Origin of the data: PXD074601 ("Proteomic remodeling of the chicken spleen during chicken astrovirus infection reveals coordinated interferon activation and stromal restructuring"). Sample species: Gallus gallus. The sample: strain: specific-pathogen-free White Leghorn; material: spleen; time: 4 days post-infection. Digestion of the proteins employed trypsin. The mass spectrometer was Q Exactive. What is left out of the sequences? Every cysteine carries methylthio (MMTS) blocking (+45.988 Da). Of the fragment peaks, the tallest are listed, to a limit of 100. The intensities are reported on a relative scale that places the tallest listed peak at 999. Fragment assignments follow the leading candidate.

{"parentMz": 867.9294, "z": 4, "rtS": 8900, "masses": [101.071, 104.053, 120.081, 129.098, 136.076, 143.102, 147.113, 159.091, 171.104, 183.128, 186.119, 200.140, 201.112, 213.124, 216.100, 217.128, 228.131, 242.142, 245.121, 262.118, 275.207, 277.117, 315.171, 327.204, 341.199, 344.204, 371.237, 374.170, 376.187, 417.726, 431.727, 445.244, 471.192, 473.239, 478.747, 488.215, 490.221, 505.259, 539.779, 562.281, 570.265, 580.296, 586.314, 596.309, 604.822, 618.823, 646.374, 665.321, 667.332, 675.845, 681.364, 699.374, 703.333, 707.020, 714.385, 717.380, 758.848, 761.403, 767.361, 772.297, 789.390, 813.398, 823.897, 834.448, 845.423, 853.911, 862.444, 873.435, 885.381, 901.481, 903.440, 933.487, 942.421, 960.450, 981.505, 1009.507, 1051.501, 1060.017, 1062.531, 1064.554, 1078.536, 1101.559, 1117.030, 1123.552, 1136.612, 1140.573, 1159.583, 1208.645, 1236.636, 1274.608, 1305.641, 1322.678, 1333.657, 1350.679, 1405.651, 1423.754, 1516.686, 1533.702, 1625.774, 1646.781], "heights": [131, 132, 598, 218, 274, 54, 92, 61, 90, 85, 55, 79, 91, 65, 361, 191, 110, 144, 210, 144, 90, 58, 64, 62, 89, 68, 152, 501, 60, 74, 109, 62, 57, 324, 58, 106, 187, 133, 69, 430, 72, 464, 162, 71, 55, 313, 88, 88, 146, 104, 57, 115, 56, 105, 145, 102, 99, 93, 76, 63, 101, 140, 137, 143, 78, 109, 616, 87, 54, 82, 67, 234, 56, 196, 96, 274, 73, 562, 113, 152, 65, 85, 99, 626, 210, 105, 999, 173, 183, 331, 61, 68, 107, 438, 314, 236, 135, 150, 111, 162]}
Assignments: [(147.11, "y1"), (275.21, "y2"), (646.37, "y5"), (761.40, "y6"), (933.49, "y8"), (1062.53, "y9"), (1159.58, "y10"), (580.30, "y10 2+"), (1274.61, "y11"), (1405.65, "y12"), (703.33, "y12 2+"), (1533.70, "y13"), (767.36, "y13 2+"), (1646.78, "y14"), (823.90, "y14 2+"), (873.44, "y15 2+"), (1060.02, "y18 2+"), (707.02, "y18 3+"), (1117.03, "y19 2+"), (371.24, "b3"), (699.37, "b7"), (862.44, "b8"), (431.73, "b8 2+"), (1009.51, "b9"), (505.26, "b9 2+"), (1123.55, "b10"), (562.28, "b10 2+"), (1236.64, "b11"), (618.82, "b11 2+"), (1350.68, "b12"), (675.85, "b12 2+"), (1516.69, "y13-NH3"), (758.85, "y13-NH3 2+"), (1051.50, "y18-NH3 2+"), (681.36, "b7-H2O"), (845.42, "b8-NH3"), (1333.66, "b12-NH3"), (667.33, "b12-NH3 2+"), (789.39, "b14-NH3 2+"), (853.91, "b15-NH3 2+"), (903.44, "b16-NH3 2+"), (834.45, "a8"), (1208.65, "a11"), (1322.68, "a12"), (262.12, "int FN"), (277.12, "int FE"), (374.17, "int PFE"), (376.19, "int FEV"), (473.24, "int PFEV"), (488.22, "int NPFE"), (714.39, "int PFEVLQ"), (101.07, "imm(Q)"), (104.05, "imm(M)"), (120.08, "imm(F)"), (136.08, "imm(Y)")]
Peptide call: LTRPGSSYFNLNPFEVLQMDPEATDEEIKK (very high, 99%)
Molecular formula: C154H238N38O51S
Calculated mass: 3467.6919 Da
Precursor mass error: -1.0 ppm
Matched intensity: 70%
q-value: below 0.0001
Organism: Gallus gallus
Measured neutral mass: 3467.688 Da